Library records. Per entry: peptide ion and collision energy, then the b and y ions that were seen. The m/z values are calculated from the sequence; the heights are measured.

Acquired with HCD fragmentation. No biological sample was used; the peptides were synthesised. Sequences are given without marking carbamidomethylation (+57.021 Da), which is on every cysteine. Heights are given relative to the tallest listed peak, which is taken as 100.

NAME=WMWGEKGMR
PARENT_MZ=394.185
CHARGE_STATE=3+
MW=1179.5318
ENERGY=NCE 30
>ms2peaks
175.119 23 y1; 246.142 9 y4++; 306.159 7 y2; 318.127 8 b2; 339.174 23 y6++;
363.181 84 y3; 432.213 48 y7++; 491.276 38 y4; 497.733 27 y8++; 620.318 10 y5;
677.340 100 y6; 863.419 19 y7
$$$$

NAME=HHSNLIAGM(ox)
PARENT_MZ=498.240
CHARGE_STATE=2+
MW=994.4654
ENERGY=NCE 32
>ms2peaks
166.053 100 y1; 223.075 69 y2; 238.604 3 b4++; 275.125 32 b2; 294.112 26 y3;
295.146 2 b5++; 351.688 1 b6++; 362.157 2 b3; 387.206 2 b7++; 407.196 3 y4;
415.717 2 b8++; 476.200 12 b4; 520.280 2 y5; 589.284 42 b5; 702.368 21 b6;
773.405 11 b7; 830.427 11 b8
$$$$

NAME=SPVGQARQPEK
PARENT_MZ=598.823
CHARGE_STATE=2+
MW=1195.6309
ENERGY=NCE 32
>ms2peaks
147.113 15 y1; 185.092 33 b2; 284.160 21 b3; 341.182 5 b4; 373.208 30 y3;
412.722 7 b8++; 457.246 5 y8++; 461.249 6 b9++; 469.241 5 b5; 506.780 34 y9++;
525.770 13 b10++; 555.307 49 y10++; 657.368 14 y5; 728.405 18 y6; 824.437 29 b8;
856.464 8 y7; 913.485 100 y8; 1012.553 35 y9; 1050.533 18 b10
$$$$

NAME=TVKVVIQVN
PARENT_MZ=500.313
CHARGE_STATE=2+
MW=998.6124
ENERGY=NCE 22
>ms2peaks
133.061 76 y1; 201.123 23 b2; 232.129 54 y2; 329.218 5 b3; 360.188 16 y3;
384.753 68 b7++; 428.287 8 b4; 434.287 30 b8++; 473.272 17 y4; 527.355 30 b5;
640.439 34 b6; 671.409 3 y6; 768.498 100 b7; 799.504 26 y7; 867.566 60 b8
$$$$

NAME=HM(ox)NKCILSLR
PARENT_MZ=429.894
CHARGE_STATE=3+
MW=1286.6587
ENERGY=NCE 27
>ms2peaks
175.119 12 y1; 264.123 1 b4++; 285.102 5 b2; 288.203 5 y2; 344.139 16 b5++;
375.235 42 y3; 381.221 4 y6++; 399.145 2 b3; 400.681 11 b6++; 445.268 1 y7++;
457.223 2 b7++; 488.319 100 y4; 502.289 5 y8++; 527.240 8 b4; 575.807 10 y9++;
601.403 37 y5; 687.270 1 b5; 761.434 15 y6; 800.354 1 b6
$$$$

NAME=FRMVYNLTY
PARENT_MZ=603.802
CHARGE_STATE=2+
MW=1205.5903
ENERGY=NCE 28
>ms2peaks
182.081 57 y1; 283.129 69 y2; 304.177 2 b2; 349.178 1 b5++; 396.213 2 y3;
406.200 17 b6++; 435.217 2 b3; 462.742 13 b7++; 510.256 1 y4; 513.266 37 b8++;
534.286 19 b4; 673.319 1 y5; 697.349 20 b5; 772.388 1 y6; 811.392 87 b6;
924.476 100 b7; 1025.524 40 b8
$$$$

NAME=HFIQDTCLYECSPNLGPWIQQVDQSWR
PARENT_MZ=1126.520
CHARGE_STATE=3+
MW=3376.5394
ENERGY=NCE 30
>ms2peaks
175.119 27 y1; 285.135 10 b2; 361.198 20 y2; 448.230 31 y3; 526.277 7 b4;
576.289 40 y4; 641.304 10 b5; 691.316 64 y5; 721.862 48 y11++; 742.352 9 b6;
750.373 10 y12++; 790.384 36 y6; 806.915 8 y13++; 902.383 24 b7; 912.463 49 y15++;
918.443 57 y7; 939.911 11 b15++; 1015.467 54 b8; 1046.501 100 y8; 1159.585 45 y9;
1178.530 31 b9; 1307.573 29 b10; 1442.718 41 y11; 1467.603 11 b11; 1499.739 52 y12;
1554.635 9 b12
$$$$

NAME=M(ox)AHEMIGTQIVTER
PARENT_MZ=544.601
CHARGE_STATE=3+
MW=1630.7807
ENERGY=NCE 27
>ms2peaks
175.119 12 y1; 252.642 9 y4++; 304.162 6 y2; 405.209 53 y3; 444.191 17 b8++;
504.278 100 y4; 508.220 7 b9++; 616.222 11 b5; 617.362 65 y5; 729.306 12 b6;
745.420 15 y6; 786.327 14 b7; 887.375 8 b8; 1015.434 25 b9
$$$$